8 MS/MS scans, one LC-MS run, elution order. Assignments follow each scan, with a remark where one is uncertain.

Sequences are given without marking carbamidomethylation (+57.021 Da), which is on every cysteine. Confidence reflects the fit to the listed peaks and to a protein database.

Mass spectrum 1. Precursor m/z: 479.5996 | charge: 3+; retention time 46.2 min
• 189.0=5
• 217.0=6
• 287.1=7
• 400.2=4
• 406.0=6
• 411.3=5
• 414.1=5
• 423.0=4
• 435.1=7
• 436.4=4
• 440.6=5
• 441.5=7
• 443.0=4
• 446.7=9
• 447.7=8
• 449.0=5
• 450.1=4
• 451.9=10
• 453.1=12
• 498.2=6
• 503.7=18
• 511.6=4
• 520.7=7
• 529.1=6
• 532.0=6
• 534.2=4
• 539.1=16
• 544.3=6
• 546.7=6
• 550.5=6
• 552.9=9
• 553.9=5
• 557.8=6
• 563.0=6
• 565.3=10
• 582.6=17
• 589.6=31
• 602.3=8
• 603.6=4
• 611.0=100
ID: DTGSAAIYGLRGKK
Match probability: 0.90
Not ruled out: n/a
Mods: none
Order not fixed by the main ion series: D1-T2, A6-I7, Y8-K14
Ions assigned: 611.0 -> y12²⁺; 503.7 -> y9²⁺; 582.6 -> y11²⁺; 539.1 -> y10²⁺; 602.3 -> y12-NH3²⁺ or y12-H2O²⁺; 217.0 -> b2; 411.3 -> y7²⁺

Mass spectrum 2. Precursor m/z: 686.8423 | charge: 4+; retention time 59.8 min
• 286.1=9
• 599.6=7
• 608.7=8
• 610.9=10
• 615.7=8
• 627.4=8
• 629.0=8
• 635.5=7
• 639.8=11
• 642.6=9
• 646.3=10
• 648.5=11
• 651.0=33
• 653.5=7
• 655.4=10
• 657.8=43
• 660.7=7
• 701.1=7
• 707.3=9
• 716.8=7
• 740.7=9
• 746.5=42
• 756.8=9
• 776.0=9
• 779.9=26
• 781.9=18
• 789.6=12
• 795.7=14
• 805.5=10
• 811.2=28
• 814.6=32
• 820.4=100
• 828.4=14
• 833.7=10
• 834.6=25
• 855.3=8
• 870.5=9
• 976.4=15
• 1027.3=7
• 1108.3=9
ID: MREIVHIQAGQCGNQVGAAFWSTIA
Match probability: 0.30
Not ruled out: something unlisted (0.70)
Ions assigned: 651.0 -> b18³⁺; 814.6 -> b22³⁺; 1108.3 -> y21²⁺; 740.7 -> b13²⁺

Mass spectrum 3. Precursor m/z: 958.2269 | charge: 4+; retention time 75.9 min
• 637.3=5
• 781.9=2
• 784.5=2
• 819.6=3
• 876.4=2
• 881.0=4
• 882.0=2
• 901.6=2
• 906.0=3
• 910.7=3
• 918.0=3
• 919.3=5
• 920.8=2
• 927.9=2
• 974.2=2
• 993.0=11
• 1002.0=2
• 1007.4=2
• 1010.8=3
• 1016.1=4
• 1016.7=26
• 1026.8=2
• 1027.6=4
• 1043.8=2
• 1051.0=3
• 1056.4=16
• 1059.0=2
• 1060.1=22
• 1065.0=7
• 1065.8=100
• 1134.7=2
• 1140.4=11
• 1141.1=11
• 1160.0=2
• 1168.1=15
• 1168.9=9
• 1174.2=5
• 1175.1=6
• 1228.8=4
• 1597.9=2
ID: DTKKGKLRFVRNCFPHHGYIWNYGAFPQTYE
Match probability: 0.90
Not ruled out: n/a
Mods: only the fixed ones
Order not fixed by the main ion series: D1-H16, H17-A25, P27-Q28, T29-E31
Ions assigned: 1168.1 -> b29-H2O³⁺; 1140.4 -> b28³⁺; 993.0 -> b16²⁺; 637.3 -> y5; 910.7 -> b8-NH3; 784.5 -> y6

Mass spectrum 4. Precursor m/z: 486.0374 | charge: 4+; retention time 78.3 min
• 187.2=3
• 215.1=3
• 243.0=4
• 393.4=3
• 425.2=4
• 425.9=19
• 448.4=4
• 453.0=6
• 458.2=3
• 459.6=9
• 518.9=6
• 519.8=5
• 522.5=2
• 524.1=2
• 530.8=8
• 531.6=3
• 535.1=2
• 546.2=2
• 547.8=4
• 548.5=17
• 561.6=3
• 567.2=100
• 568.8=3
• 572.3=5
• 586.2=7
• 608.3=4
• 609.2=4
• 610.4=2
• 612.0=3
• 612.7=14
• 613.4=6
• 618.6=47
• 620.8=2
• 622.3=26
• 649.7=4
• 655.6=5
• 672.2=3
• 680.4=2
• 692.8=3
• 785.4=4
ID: DLKPENLLLTVSGSLKIT
Match probability: 0.70
Not ruled out: something unlisted (0.30)
Ions assigned: 618.6 -> y6 or b11²⁺; 518.9 -> b9²⁺

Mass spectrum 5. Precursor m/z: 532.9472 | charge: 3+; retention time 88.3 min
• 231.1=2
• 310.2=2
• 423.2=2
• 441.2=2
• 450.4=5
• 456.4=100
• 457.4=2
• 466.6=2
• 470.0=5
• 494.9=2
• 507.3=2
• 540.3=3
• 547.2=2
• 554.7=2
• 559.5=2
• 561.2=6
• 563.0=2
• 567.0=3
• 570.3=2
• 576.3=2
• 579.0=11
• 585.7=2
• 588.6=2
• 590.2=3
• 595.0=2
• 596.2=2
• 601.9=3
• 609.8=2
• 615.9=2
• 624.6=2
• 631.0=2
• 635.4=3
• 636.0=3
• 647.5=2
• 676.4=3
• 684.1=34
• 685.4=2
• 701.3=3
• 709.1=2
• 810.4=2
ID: DDPLVPEIAHVYKT
Match probability: 0.90
Not ruled out: n/a
Mods: none
Order not fixed by the main ion series: P6-T14
Ions assigned: 456.4 -> y12³⁺; 684.1 -> y12²⁺; 579.0 -> y10²⁺; 635.4 -> y11²⁺; 540.3 -> b5; 701.3 -> y6-NH3; 441.2 -> b4; 231.1 -> b2

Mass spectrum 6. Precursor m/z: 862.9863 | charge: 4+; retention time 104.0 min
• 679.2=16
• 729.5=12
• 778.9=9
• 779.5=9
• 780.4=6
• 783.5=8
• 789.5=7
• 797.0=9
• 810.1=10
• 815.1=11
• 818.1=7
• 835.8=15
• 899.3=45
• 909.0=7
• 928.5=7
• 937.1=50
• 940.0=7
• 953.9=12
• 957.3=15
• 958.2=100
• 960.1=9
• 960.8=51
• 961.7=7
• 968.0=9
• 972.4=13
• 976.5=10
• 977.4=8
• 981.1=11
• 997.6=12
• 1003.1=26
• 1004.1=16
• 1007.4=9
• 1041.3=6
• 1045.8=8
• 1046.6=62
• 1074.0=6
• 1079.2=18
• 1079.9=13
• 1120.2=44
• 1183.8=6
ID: DVVEQAISAGLKPKVPFLVTPGSEQIRATIER
Match probability: 0.90
Not ruled out: n/a
Mods: none
Order not fixed by the main ion series: D1-V2, V3-E4, Q5-I7, S8-K14, V15-P16, L18-V19, P21-R32
Ions assigned: 899.3 -> y25³⁺; 1003.1 -> y28³⁺; 1079.2 -> y30³⁺; 679.2 -> y12²⁺; 835.8 -> y15²⁺; 729.5 -> y13²⁺; 778.9 -> y14²⁺ or b23³⁺; 1007.4 -> y18²⁺; 909.0 -> y16²⁺

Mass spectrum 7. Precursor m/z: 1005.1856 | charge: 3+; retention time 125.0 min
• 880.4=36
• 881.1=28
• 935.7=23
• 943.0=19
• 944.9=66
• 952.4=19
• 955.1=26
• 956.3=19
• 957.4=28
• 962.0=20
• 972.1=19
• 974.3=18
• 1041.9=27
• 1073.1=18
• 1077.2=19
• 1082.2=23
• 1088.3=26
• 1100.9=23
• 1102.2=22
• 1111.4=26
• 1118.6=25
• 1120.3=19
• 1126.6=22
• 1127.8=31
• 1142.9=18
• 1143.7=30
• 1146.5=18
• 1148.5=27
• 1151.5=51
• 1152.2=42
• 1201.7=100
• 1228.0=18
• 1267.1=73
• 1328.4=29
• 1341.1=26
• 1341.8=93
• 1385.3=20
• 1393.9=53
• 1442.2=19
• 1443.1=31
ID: DLGPVMVTEALKPYGQENLELHFVSNI
Match probability: 0.90
Not ruled out: n/a
Mods: none
Order not fixed by the main ion series: D1-V5, M6-V7, E9-L11, P13-N18, L19-V24, S25-I27
Ions assigned: 1267.1 -> y22²⁺; 944.9 -> y16²⁺; 1151.5 -> y20²⁺; 880.4 -> y15²⁺; 1341.1 -> b24²⁺; 1100.9 -> y19²⁺; 1126.6 -> b11; 972.1 -> b18²⁺

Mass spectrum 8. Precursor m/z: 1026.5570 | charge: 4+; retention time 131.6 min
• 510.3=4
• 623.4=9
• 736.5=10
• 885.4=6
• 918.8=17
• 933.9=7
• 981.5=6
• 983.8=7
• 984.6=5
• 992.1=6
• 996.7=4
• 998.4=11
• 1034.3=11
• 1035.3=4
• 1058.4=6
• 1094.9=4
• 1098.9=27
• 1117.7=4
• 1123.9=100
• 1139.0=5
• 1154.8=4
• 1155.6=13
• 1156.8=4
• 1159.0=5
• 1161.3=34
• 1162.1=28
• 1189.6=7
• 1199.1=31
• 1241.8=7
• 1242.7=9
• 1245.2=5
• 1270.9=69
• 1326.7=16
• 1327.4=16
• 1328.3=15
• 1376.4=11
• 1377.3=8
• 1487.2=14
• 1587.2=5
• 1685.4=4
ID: DGVTHIIPVAEGYVIGSSIKTMPLAGRDVTYFVQSLLR
Match probability: 0.90
Not ruled out: n/a
Mods: none
Order not fixed by the main ion series: D1-H5, P8-G12, I15-G16, I19-T21, M22-R38
Ions assigned: 1161.3 -> y32³⁺; 1199.1 -> y33³⁺; 1326.7 -> y24²⁺; 1034.3 -> y18²⁺ or y28³⁺; 1376.4 -> y25²⁺; 736.5 -> b7; 623.4 -> b6; 1241.8 -> y22²⁺; 1189.6 -> b12; 983.8 -> y17²⁺; 510.3 -> b5; 1154.8 -> y20²⁺

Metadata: The specimen is from Schizosaccharomyces pombe OY26. Conditions of this sample: strain: oy26; material: whole cell lysate; extract: in-gel digest with AspN. Proteins were cut into peptides with Asp-N. Fragmentation was carried out by CID, with LTQ Orbitrap Elite as the instrument. MS2 resolution: low (0.5 m/z tolerance).